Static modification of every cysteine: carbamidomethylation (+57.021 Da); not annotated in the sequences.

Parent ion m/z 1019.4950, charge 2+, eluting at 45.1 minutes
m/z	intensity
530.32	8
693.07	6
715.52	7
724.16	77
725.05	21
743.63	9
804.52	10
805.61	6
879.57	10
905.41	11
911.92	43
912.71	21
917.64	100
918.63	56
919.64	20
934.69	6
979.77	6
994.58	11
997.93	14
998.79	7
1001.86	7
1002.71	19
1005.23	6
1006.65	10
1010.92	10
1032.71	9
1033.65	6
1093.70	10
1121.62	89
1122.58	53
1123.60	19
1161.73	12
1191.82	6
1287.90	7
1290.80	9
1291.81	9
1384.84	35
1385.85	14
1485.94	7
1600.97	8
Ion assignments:
804.52: y(7)
917.64: y(8) +I
1032.71: y(9) +D
1161.73: y(10) +E
1290.80: y(11) +E
724.16: y(12)++ +R
911.92: y(15)++ +FID
1006.65: b(8)
1121.62: b(9) +D
1010.92: p-H2O++
805.61: y(7) iso1
918.63: y(8) iso1
1033.65: y(9) iso1
1122.58: b(9) iso1
1291.81: y(11) iso1
Putative peptide: SEFIDREEDIMTGIVQR (prob. 0.90)
Formula: C86H140N24O31S
Share of listed intensity explained: 63%
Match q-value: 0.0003
Neutral mass: 2036.975 Da
Order not fixed by the main ion series: S1-E2, F3-D5, M11-R17

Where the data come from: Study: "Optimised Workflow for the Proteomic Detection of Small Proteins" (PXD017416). The sample comes from Bacillus subtilis subsp. subtilis str. 168. Experimental condition: strain: 168 trp+; material: cells (intracellular proteins); extract: Arg-C digest; method: LTQ Orbitrap Elite, CID. Fragment ions were generated by CID. MS2 resolution: low (0.5 m/z tolerance).